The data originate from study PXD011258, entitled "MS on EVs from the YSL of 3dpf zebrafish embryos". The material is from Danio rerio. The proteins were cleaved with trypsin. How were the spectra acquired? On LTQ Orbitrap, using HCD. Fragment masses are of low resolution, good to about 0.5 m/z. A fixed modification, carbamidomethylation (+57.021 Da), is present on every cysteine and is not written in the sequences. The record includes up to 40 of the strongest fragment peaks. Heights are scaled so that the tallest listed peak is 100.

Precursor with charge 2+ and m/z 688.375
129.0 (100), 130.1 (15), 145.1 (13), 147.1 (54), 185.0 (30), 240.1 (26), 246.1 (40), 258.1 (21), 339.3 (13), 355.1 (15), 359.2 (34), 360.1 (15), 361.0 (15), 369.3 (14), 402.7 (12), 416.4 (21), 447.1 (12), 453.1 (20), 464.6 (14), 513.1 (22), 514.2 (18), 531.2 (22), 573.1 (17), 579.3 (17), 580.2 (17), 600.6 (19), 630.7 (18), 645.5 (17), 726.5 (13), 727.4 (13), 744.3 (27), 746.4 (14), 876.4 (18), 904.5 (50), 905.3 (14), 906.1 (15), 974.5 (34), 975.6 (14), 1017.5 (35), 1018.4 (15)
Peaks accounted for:
- 147.1: y1 +K
- 246.1: y2 +V
- 359.2: y3 +I
- 974.5: y9
- 145.1: b2 +SG
- 531.2: b5 +EKE
- 746.4: b7 +SQ
- 904.5: b9 +GT
- 1017.5: b10 +I
- 129.0: y1-H2O
- 876.4: a9
- 905.3: b9 13C
- 975.6: y9 13C
- 1018.4: b10 13C
Candidate peptides:
1. SGEKESQGTIIVK, almost certain, 99%
PTMs: none
Chemical formula: C58H102N16O22
Calculated mass: 1374.7355 Da
Backbone bonds with an ion: 8 of 12
Protein's organism: Danio rerio
Neutral mass: 1374.735 Da
Order taken from the database: S1-G2, E3-K4, S6-Q7, G8-T9